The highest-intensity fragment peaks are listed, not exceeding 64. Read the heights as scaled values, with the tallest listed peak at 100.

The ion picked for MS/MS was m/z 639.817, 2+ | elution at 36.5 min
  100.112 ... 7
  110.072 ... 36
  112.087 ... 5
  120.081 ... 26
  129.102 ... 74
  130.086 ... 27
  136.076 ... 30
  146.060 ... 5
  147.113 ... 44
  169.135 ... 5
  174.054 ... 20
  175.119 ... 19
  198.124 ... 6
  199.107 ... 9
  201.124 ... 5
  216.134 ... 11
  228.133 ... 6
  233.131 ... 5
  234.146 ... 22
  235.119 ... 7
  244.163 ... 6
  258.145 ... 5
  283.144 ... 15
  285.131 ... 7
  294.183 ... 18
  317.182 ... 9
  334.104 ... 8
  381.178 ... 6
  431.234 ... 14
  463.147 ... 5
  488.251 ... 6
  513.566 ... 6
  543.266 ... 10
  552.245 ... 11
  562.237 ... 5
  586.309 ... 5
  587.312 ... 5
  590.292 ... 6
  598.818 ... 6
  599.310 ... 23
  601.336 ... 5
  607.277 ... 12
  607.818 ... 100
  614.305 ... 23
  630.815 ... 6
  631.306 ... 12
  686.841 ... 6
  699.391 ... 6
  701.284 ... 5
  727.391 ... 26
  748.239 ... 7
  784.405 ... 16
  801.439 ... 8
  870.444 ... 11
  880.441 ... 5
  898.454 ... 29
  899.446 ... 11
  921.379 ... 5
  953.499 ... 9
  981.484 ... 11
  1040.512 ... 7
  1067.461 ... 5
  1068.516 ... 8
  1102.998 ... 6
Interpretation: REWAALGNM(+15.99)SK (0.99)
Mods: oxidation on M9
Monoisotopic mass: 1277.6187 Da
Bonds covered: 7 of 10
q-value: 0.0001
Measured neutral mass: 1277.619 Da
Stretches of unproven order: R1-A4
Fragment annotation: immonium R-NH3 at 112.087, y1-H2O at 129.102, y1-NH3 at 130.086, y1 at 147.113, y2-H2O at 216.134, y2 at 234.146, y3-CH4SO at 317.182, y3 at 381.178, b4 at 543.266, y5 at 552.245, a5 at 586.309, prec-CH4SO 2+ at 607.818, b5 at 614.305, prec-H2O 2+ at 630.815, prec-NH3 2+ at 631.306, a6 at 699.391, b6 at 727.391, b7 at 784.405, b8-H2O at 880.441, b8 at 898.454, b9-CH4SO at 981.484, b10-CH4SO at 1068.516

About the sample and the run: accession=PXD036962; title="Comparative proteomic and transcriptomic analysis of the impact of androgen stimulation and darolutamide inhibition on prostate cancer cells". organism=Homo sapiens. Sample conditions: strain: VCaP; material: prostate cancer cell line. Proteins were subjected to digestion with trypsin. MS2 spectra: HCD, acquired on Q Exactive Plus.